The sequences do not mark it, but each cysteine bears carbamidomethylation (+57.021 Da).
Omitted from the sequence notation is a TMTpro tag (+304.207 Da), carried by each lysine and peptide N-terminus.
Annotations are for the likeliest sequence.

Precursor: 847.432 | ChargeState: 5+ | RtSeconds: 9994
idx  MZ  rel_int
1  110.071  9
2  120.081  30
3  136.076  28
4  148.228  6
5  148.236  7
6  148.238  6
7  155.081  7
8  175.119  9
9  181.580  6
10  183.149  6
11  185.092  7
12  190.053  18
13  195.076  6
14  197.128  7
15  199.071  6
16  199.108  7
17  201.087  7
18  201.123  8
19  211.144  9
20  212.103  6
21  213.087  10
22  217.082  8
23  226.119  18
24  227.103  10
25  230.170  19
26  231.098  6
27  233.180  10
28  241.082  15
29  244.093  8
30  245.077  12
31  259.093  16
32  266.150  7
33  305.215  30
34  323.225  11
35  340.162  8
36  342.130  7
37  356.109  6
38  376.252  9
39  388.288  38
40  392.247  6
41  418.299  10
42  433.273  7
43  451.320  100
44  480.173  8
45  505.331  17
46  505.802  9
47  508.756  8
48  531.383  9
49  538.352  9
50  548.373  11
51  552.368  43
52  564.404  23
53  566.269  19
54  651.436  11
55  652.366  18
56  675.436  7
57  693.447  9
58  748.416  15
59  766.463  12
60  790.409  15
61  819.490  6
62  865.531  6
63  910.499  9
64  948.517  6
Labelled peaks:
451.320  y1
552.368  y2
651.436  y3
766.463  y4
865.531  y5
433.273  y5++
392.247  b1
505.331  b2
652.366  b3
342.130  PED internal
675.436  ELK internal
120.081  imm. F
305.215  tag ion
Top candidate: SLM(ox)S(ph)S(ph)PEDLTKDFEELKAEEVDVTK (moderate, 65%); or SLM(ox)SS(ph)PEDLT(ph)KDFEELKAEEVDVTK (very low, 20%); or something unlisted (very low, 15%)
The doubt is over which residue is modified.
From protein: Microtubule-associated protein 1B (MAP1B, P46821)

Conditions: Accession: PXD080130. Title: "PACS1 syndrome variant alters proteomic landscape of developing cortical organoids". Organism of origin: Homo sapiens. Recorded for this sample: material: cortical organoids. The peptides come from proteins digested with trypsin. Run on Orbitrap Fusion Lumos, fragmented with HCD.